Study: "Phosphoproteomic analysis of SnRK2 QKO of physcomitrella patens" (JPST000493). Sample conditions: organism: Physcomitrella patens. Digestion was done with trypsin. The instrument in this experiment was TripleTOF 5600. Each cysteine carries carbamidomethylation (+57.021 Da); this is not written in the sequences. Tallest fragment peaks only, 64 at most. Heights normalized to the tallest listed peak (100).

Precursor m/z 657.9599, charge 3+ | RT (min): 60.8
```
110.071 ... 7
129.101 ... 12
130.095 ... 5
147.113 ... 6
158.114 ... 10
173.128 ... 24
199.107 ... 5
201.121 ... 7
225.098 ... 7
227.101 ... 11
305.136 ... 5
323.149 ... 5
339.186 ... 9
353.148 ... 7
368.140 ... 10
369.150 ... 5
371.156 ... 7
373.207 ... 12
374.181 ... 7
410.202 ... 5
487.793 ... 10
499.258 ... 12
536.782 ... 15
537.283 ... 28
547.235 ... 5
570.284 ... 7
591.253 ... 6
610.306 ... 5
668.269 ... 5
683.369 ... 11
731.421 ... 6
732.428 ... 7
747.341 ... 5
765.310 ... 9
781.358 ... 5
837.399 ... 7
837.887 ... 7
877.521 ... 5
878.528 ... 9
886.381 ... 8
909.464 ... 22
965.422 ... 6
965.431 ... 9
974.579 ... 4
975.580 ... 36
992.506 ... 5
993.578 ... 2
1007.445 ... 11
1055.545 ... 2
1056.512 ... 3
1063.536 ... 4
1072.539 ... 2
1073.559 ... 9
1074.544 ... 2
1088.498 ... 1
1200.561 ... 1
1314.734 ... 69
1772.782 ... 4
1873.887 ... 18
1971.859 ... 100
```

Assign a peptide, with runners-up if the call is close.
TVSHGQHAM(+15.99)PELAGS(+79.97)PEK 99%

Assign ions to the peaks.
147.113,y1
373.207,y3
668.269,y6
781.358,y7
1007.445,y9
886.381,y16²⁺
591.253,y16³⁺
201.121,b2
610.306,b6
747.341,b7
374.181,b7²⁺
965.422,b9
129.101,y1-H2O
499.258,y5-H3PO4
570.284,y6-H3PO4
683.369,y7-H3PO4
909.464,y9-H3PO4
1056.512,y10-H3PO4
837.399,y16-H3PO4²⁺
173.128,a2
1971.859,precursor
323.149,int HGQ
110.071,imm(H)